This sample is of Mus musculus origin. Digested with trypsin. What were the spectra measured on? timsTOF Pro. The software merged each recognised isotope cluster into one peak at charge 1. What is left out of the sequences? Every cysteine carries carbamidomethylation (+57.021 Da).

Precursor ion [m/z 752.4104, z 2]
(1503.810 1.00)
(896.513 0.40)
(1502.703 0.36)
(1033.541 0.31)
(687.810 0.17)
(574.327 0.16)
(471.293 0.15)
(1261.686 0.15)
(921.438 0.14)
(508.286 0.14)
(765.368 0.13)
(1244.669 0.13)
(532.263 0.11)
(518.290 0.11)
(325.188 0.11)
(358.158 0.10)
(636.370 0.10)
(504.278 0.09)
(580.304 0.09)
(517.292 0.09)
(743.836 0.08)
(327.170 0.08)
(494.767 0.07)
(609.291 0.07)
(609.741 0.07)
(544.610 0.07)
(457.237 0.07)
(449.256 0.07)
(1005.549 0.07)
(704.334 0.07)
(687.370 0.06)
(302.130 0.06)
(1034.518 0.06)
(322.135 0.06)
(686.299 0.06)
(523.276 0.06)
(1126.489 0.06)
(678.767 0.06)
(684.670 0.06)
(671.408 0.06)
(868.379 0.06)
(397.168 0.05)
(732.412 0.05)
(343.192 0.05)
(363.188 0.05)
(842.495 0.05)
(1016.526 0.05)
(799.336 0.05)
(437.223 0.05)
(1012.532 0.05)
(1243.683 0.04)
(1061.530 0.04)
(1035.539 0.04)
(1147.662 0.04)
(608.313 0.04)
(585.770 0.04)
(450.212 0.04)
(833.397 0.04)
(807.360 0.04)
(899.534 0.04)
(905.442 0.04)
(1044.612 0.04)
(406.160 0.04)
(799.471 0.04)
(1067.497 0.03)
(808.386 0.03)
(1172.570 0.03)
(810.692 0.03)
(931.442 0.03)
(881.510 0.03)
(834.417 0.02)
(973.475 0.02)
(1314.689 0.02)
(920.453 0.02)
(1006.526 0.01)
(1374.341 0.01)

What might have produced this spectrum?
LEDLHPQSLPLNK (0.99)

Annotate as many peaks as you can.
ion	m/z
y4	471.29
y6 +SL	671.41
y7 +Q	799.47
y8 +P	896.51
y9(2+) +H	517.29
y11 +DL	1261.69
b3 +LED	358.16
b5 +LH	608.31
b8 +PQS	920.45
b9 +L	1033.54
b11 +PL	1243.68
y9-H2O(2+)	508.29
y11-NH3	1244.67
y12-NH3(2+)	687.37
p	1503.81
PLN internal	325.19
HPQS internal	450.21
PQSLPL internal	636.37

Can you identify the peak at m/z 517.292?
The peak at m/z 517.292 belongs to y9(2+), i.e. the last 9 residues (HPQSLPLNK), charge 2+.

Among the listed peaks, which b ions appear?
b3, b5, b8, b9 and b11.

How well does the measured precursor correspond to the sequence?
A theoretical m/z of 752.4119 puts the error at -2.0 ppm.